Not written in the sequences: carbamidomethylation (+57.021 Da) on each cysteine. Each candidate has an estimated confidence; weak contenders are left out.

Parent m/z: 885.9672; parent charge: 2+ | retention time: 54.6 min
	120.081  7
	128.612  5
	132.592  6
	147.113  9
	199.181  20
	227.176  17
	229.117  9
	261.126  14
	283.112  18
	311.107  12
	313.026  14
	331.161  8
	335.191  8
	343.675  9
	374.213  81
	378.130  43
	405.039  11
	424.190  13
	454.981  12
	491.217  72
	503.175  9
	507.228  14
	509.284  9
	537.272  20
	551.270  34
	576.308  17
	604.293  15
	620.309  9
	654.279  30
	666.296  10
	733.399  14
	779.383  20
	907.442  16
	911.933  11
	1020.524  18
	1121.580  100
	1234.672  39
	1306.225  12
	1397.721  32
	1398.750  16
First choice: IIM(ox)YLTLQLDSETSK (prob. 0.99)
Chemical formula: C78H131N17O27S
Calculated mass: 1769.9121 Da
Precursor mass error: +4.4 ppm
Matched intensity: 60%
Backbone bonds with an ion: 11 of 14
Organism: Homo sapiens
Precursor neutral mass: 1769.920 Da
Residues whose order the peaks leave open: S11-E12, T13-S14
Peak identities: y1 at 147.113, a2 at 199.181, b2 at 227.176, int. IM(ox) at 261.126, int. M(ox)Y-CO at 283.112, int. M(ox)Y at 311.107, y3 at 335.191, b3 at 374.213, int. IM(ox)Y at 424.190, a4 at 509.284, b4 at 537.272, y5 at 551.270, y6 at 666.296, b6-H2O at 733.399, y7 at 779.383, y8 at 907.442, y9 at 1020.524, y10 at 1121.580, y11 at 1234.672, y12 at 1397.721

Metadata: Species sampled: Homo sapiens. Fragmentation method: HCD.